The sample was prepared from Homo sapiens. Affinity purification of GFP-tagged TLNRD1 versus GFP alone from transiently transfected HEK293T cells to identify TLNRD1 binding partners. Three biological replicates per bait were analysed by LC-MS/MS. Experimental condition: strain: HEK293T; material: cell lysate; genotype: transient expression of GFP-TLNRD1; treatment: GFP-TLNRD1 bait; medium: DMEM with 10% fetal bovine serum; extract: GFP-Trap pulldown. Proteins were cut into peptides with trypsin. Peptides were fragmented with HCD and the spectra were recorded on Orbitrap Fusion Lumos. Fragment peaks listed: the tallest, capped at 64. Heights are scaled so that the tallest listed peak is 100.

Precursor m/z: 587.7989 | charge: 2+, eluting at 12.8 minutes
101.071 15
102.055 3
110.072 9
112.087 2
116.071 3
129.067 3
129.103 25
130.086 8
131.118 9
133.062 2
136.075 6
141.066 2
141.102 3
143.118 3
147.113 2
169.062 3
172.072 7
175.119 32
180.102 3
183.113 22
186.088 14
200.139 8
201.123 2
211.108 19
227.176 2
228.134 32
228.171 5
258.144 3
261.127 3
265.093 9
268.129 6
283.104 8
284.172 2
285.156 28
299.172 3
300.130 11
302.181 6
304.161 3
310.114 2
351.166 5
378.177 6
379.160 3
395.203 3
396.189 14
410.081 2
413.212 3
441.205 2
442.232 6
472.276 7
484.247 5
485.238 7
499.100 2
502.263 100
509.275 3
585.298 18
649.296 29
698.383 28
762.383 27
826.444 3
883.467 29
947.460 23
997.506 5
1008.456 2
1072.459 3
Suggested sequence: LNGQLM(ox)PTER, probability 0.99
Mods: oxidation on M6 | Theoretical neutral mass: 1173.5812 Da | Precursor mass error: +1.7 ppm | Backbone bonds with an ion: 7 of 9 | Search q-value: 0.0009 | Protein: Krev interaction trapped protein 1 (KRIT1, O00522) | Location: 725-734 | Measured neutral mass: 1173.583 Da | Order taken from the database: L1-N2, P7-T8
Fragment assignments: 101.07 = imm(Q), 102.06 = imm(E), 112.09 = imm(R-NH3), 172.07 = internal NG, 175.12 = y1, 186.09 = internal GQ, 200.14 = a2, 211.11 = b2-NH3, 228.13 = b2, 261.13 = internal LM(ox), 268.13 = b3-NH3, 285.16 = b3, 299.17 = internal GQL, 300.13 = internal NGQ, 304.16 = y2, 395.20 = b4-H2O, 396.19 = b4-NH3, 413.21 = b4, 484.25 = y4-H2O, 485.24 = y4-NH3, 502.26 = y4, 509.28 = b5-NH3, 585.30 = y5-CH4SO, 649.30 = y5, 698.38 = y6-CH4SO, 762.38 = y6, 826.44 = y7-CH4SO, 883.47 = y8-CH4SO, 947.46 = y8, 997.51 = y9-CH4SO